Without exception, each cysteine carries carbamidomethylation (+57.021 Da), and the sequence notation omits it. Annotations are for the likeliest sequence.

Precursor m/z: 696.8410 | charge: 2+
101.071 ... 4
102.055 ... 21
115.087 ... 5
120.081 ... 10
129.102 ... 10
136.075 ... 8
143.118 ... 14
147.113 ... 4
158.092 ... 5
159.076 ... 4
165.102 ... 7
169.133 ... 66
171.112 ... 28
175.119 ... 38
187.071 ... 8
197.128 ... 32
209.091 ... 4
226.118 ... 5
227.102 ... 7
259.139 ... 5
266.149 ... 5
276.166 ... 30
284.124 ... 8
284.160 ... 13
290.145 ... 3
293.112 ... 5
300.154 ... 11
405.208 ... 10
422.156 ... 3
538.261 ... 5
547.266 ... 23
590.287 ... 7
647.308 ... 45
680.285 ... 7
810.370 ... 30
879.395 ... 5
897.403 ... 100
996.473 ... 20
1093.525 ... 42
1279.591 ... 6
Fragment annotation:
102.06 imm. E
136.08 imm. Y
143.12 a2
158.09 y1-NH3
159.08 internal GE-CO
169.13 internal PV-CO
171.11 b2
175.12 y1
187.07 internal GE
197.13 internal PV
209.09 internal EP-H2O
227.10 internal EP
266.15 internal PVS-H2O
284.12 internal GEP
284.16 internal PVS
290.15 y2
300.15 b3
538.26 y10-H2O(2+)
547.27 y10(2+)
590.29 y5
647.31 y6
810.37 y7
879.40 y8-H2O
897.40 y8
996.47 y9
1093.53 y10
1279.59 y12
Peptide: LGEPVSYGSNVDR (secure)
Theoretical neutral mass: 1391.6681 Da
Bond coverage: 10 of 12
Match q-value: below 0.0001

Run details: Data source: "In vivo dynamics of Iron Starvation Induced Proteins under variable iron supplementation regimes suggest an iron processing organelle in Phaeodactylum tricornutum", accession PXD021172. The biological source of the sample is Phaeodactylum tricornutum. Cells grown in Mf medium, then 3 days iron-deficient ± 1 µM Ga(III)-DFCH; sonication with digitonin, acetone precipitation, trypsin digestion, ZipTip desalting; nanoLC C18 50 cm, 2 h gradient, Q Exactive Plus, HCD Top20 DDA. Experimental condition: material: cells. The protein sample was treated with trypsin for digestion. The mass spectrometer was Q Exactive Plus.